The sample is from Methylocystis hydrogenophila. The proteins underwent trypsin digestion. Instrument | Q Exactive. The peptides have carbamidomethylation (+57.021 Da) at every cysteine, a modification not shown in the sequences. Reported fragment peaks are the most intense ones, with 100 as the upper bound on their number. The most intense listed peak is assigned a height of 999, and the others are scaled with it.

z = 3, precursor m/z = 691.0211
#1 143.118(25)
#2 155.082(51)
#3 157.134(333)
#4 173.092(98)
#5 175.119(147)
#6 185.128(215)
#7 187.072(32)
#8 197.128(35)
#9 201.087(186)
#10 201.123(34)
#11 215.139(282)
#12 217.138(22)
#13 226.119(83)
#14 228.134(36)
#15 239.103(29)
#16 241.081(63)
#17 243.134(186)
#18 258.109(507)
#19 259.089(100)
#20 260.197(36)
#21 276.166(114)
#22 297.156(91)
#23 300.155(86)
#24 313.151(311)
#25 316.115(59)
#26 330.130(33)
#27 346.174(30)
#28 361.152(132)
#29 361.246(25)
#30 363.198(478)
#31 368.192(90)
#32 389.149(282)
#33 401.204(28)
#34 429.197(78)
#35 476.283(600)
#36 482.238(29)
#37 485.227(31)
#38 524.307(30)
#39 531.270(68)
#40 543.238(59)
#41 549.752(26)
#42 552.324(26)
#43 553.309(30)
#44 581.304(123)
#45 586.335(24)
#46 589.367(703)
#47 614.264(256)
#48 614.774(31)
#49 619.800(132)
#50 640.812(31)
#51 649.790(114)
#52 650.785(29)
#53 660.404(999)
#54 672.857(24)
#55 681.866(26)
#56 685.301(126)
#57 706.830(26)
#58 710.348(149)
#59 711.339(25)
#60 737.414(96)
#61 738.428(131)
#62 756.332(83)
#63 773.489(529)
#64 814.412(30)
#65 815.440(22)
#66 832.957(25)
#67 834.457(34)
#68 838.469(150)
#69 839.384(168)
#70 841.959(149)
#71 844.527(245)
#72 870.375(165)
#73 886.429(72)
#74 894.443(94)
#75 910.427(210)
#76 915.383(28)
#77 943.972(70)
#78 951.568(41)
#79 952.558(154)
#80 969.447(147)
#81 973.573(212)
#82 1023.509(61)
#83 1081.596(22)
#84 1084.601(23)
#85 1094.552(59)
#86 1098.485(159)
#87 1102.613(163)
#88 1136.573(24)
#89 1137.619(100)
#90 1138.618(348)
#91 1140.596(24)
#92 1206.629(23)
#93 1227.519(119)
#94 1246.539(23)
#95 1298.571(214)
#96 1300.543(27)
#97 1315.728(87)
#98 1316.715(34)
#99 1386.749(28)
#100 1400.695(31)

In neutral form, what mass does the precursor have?
That works out to 2070.041 Da: (m/z − 1.00728) × 3.

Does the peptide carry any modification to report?
No, none.

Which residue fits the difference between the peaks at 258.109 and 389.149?
Taking the difference yields 131.040, in agreement with methionine (M), residue mass 131.040.

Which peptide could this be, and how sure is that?
AEGMPGAAAGGVEEALALLSTR
Assignment confidence: near certain, 99%

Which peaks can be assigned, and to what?
- internal-PG, 155.082
- internal-AL-CO, 157.134
- a(2), 173.092
- y(1), 175.119
- internal-AL, 185.128
- internal-EG, 187.072
- b(2), 201.087
- internal-LS, 201.123
- internal-PGA, 226.119
- b(3), 258.109
- y(2), 276.166
- internal-PGAA, 297.156
- internal-EEA, 330.130
- y(3)-NH3, 346.174
- a(4), 361.152
- y(3), 363.198
- internal-PGAAA, 368.192
- b(4), 389.149
- y(4), 476.283
- y(5), 589.367
- b(7), 614.264
- y(6), 660.404
- b(8), 685.301
- b(9), 756.332
- y(7), 773.489
- y(18)-H2O(2+), 832.957
- y(18)(2+), 841.959
- y(8), 844.527
- b(11), 870.375
- b(12), 969.447
- y(9), 973.573
- y(10)-H2O, 1084.601
- b(13), 1098.485
- y(10), 1102.613
- b(15), 1298.571
- y(13), 1315.728
- y(14), 1386.749
Probably co-isolated: LEGELTGGVYTLK, 2+, precursor 690.37. Ions: b(2) 243.134, y(2) 260.197, b(3) 300.155, y(3) 361.246, b(4) 429.197, y(4) 524.307, y(8) 838.469, y(11) 1137.619